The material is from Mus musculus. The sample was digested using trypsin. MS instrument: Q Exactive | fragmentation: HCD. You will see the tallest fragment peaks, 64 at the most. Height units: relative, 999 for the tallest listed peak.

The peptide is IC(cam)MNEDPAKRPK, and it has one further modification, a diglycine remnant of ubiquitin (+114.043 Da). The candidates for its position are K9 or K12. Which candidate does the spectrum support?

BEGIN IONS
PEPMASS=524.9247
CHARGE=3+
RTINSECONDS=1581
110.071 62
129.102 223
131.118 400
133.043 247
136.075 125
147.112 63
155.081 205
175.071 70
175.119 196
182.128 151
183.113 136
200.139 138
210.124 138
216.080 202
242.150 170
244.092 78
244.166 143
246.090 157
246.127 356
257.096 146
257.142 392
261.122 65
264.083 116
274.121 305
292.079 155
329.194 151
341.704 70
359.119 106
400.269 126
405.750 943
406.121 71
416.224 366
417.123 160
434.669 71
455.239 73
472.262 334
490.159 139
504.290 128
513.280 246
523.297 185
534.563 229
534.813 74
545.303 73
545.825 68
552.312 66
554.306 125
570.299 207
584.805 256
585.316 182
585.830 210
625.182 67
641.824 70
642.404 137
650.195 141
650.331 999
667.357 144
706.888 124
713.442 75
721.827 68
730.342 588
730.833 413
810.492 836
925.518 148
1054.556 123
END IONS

The modification is placed on K9, which gives IC(cam)MNEDPAK(gg)RPK. Putting the modification on K9 matches y1 at 147.112, y2 at 244.166 and y3 at 400.269; putting it on K12 does not.

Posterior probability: 99%
Peak annotations: 147.112 = y1 +K; 244.166 = y2 +P; 400.269 = y3 +R; 642.404 = y4 +K(gg); 713.442 = y5 +A; 810.492 = y6 +P; 405.750 = y6++; 925.518 = y7 +D; 1054.556 = y8 +E; 584.805 = y9++ +N; 650.331 = y10++ +M; 730.342 = y11++ +C(cam); 274.121 = b2 +IC(cam); 129.102 = y1-H2O; 721.827 = y11-NH3++; 246.127 = a2; 244.092 = internal NE; 246.090 = internal MN; 264.083 = internal C(cam)M-CO; 292.079 = internal C(cam)M; 359.119 = internal NED; 406.121 = internal C(cam)MN; 490.159 = internal MNED; 133.043 = imm(C(cam))